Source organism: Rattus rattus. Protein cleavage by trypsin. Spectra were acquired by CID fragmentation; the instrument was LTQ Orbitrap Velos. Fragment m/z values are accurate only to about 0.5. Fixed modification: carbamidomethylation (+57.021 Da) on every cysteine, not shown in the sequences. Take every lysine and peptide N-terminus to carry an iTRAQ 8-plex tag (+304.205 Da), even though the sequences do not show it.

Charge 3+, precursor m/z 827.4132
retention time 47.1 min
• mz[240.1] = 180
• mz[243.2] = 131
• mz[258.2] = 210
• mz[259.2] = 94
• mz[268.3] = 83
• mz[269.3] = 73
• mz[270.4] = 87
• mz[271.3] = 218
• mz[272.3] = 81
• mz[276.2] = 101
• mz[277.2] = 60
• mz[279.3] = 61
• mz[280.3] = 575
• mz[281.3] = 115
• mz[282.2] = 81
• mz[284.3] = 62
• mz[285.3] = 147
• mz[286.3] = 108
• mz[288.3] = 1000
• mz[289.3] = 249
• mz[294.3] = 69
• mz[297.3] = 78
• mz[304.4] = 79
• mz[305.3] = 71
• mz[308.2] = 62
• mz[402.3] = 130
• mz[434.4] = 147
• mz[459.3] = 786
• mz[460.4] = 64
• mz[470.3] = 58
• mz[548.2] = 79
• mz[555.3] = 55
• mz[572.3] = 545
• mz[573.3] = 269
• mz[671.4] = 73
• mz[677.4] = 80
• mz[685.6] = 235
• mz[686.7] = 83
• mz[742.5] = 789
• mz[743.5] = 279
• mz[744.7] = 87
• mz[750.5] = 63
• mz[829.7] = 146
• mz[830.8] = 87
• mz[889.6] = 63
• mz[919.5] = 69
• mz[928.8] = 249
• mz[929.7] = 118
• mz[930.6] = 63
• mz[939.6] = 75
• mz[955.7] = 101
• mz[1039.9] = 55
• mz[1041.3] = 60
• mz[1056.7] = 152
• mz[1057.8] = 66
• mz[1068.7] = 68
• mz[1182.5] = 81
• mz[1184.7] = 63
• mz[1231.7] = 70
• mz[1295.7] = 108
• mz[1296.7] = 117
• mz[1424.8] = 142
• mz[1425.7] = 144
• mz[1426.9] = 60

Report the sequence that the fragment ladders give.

Neutral precursor mass: 2479.218 Da, from m/z 827.4132 at charge 3+.

The y ladder begins at 19.018 (water plus a proton) and is read from the C-terminus:
y2 288.3: +269.3 = possibly L/I + R
y3 402.3: +114.0 = N
y4 459.3: +57.0 = G
y5 572.3: +113.0 = L/I
y6 685.6: +113.3 = L/I
y7 742.5: +56.9 = G
y8 829.7: +87.2 = S
y9 928.8: +99.1 = V
y10 1056.7: +127.9 = Q
Delta (MH+ - last y): 1423.5 = an unassigned stretch

b-ion series, N-terminus onward, starting at 1.007 (a proton):
b1 434.4: +433.4 = E with the terminal +304.21
b3 677.4: +243.0 = possibly D + Q, or E + N, or G + W, or R + S
b5 939.6: +262.2 = possibly D + F, or D + M(+15.99), or M + M, or V + Y
b6 1068.7: +129.1 = E
b7 1182.5: +113.8 = N
b8 1295.7: +113.2 = L/I
b9 1424.8: +129.1 = E

These singly charged ions give only part of the sequence: E[243.0][262.2]ENLEQVSGLLGN[269.3]. L is written for L/I.

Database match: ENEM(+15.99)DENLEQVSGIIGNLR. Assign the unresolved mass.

NE weighs 243.086, for the gap of 243.0.
M(+15.99)D weighs 262.062, for the gap of 262.2.
LR weighs 269.185, for the gap of 269.3.
Calculated mass 2479.217 Da; observed 2479.218 Da.

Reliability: 99%
Interpreted peaks: 288.3 = y2, 742.5 = y7, 459.3 = y4, 572.3 = y5, 743.5 = y7 isotope, 573.3 = y5 isotope, 928.8 = y9, 685.6 = y6, 271.3 = y2-NH3, 1056.7 = y10, 434.4 = b1, 829.7 = y8, 1425.7 = b9 isotope, 1424.8 = b9, 402.3 = y3, 929.7 = y9 isotope, 1295.7 = b8, 270.4 = y2-H2O, 830.8 = y8 isotope, 686.7 = y6 isotope, 1182.5 = b7, 677.4 = b3, 939.6 = b5, 1068.7 = b6, 1057.8 = y10 isotope, 460.4 = y4 isotope, 889.6 = b13-H2O^2+